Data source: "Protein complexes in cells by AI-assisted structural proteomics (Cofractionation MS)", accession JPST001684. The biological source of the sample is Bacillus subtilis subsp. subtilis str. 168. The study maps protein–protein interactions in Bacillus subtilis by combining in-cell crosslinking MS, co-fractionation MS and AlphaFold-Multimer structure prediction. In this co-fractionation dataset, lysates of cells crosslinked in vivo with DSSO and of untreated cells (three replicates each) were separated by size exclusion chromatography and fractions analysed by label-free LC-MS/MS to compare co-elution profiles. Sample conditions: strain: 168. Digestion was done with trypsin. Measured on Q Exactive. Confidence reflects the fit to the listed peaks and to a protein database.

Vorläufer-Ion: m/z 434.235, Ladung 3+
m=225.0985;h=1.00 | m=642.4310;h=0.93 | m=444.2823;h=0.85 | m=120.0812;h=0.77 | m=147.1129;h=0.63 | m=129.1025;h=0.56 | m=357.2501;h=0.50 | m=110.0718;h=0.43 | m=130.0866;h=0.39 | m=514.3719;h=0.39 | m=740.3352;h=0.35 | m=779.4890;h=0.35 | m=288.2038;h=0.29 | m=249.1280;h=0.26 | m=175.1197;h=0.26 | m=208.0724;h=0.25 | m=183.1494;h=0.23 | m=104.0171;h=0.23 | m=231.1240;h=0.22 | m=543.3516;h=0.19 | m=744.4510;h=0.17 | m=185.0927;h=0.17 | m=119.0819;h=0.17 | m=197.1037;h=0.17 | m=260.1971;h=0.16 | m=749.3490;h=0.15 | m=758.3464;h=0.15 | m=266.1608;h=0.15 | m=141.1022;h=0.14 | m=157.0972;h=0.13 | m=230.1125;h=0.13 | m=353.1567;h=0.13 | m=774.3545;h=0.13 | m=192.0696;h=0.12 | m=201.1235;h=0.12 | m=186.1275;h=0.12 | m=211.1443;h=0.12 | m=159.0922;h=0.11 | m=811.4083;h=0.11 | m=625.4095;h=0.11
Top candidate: KHFEDTVSPIK [99%]
Modified residues: none
Elemental formula: C59H93N15O18
Calculated mass: 1299.6823 Da
Intensity explained: 43%
Protein: Uncharacterized protein YurQ (yurQ, O32158)
Protein positions: 71-81
Protein's organism: Bacillus subtilis
Precursor neutral mass: 1299.683 Da
Order taken from the database: K1-H2, F3-T6
Fragment annotation:
110.0718 imm. H
120.0812 imm. F
129.1025 y1-H2O
130.0866 y1-NH3
147.1129 y1
260.1971 y2
266.1608 b2
357.2501 y3
444.2823 y4
543.3516 y5
740.3352 b6-H2O
758.3464 b6